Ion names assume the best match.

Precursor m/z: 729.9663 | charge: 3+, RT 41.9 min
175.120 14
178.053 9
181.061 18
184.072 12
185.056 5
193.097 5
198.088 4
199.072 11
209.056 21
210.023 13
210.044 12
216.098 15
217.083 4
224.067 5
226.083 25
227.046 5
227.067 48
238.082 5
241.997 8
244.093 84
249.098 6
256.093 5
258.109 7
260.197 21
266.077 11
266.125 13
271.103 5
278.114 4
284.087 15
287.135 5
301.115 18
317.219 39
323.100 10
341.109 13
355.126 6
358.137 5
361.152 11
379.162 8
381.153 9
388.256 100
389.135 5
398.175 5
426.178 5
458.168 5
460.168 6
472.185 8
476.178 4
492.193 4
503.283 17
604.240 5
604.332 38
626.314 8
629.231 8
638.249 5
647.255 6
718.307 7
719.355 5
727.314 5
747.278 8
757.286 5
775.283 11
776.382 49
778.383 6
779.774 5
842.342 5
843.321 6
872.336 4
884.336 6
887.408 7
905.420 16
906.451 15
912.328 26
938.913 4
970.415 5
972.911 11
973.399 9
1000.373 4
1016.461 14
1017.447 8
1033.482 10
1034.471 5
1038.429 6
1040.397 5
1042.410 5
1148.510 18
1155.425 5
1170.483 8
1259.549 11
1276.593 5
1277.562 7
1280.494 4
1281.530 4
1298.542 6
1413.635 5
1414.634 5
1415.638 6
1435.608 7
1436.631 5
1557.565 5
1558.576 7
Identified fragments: {"internal-DT-H2O": 199.072, "a2": 216.098, "internal-DT": 217.083, "b2-H2O": 226.083, "b2-NH3": 227.067, "internal-QD[Cation:Na]-CO": 238.082, "b2": 244.093, "internal-QE": 258.109, "y2": 260.197, "internal-QD[Cation:Na]": 266.077, "internal-HQ": 266.125, "internal-GGY": 278.114, "b3-NH3": 284.087, "b3": 301.115, "y3": 317.219, "b4-NH3": 341.109, "b4": 358.137, "internal-GGYT": 379.162, "y4": 388.256, "y5": 503.283, "b6-H2O": 604.240, "y6": 604.332, "y13++": 718.307, "y7": 719.355, "y8": 776.382, "b8-H2O": 872.336, "y9-H2O": 887.408, "y9": 905.420, "y18++": 972.911, "y10-NH3": 1016.461, "y10": 1033.482, "b10": 1155.425, "y11": 1170.483, "y12-NH3": 1281.530, "y12": 1298.542, "y13": 1435.608}
Peptide candidates:
1) DQGGYTMHQDQEGDTDAGLK with a sodium ion in place of a proton (+21.982 Da) (unlocalised) [good]
Observed mass: 2186.877 Da

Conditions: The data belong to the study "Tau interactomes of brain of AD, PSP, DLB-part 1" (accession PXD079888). This sample is of Homo sapiens origin. The sample: material: postmortem brain; clinical group: dementia with Lewy bodies; treatment: pull-down with T18 anti-misfolded tau antibody. Proteolytic enzyme: trypsin. Spectra were recorded on Q Exactive using HCD fragmentation.